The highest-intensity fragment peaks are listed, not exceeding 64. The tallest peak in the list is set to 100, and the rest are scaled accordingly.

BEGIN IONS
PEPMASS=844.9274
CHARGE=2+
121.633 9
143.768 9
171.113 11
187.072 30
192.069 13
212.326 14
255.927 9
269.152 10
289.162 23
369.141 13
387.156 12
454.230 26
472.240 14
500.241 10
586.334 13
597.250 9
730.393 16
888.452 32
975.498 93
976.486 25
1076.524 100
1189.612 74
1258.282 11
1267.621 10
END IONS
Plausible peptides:
- EAEGLLTSGTSGPSINR	near certain
Monoisotopic mass: 1687.8377 Da; Error: +1.5 ppm; Explained intensity: 75%; Backbone bonds with an ion: 8 of 16; Protein: Probable 2-ketogluconate reductase (yvcT, O32264); Protein positions: 45-61; Neutral mass: 1687.840 Da; Order not fixed by the main ion series: E1-G4, G9-T10, S11-G12, P13-I15, N16-R17
Ions assigned: 289.162 y2, 586.334 y5, 730.393 y7, 888.452 y9, 975.498 y10, 1076.524 y11, 1189.612 y12, 387.156 b4, 500.241 b5, 369.141 b4-H2O, 472.240 a5, 171.113 int(GL), 187.072 int(EG)

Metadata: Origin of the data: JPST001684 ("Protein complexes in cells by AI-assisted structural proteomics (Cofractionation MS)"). The analysed material came from Bacillus subtilis subsp. subtilis str. 168. Sample conditions: strain: 168. Proteins were digested with trypsin. The data come from Q Exactive.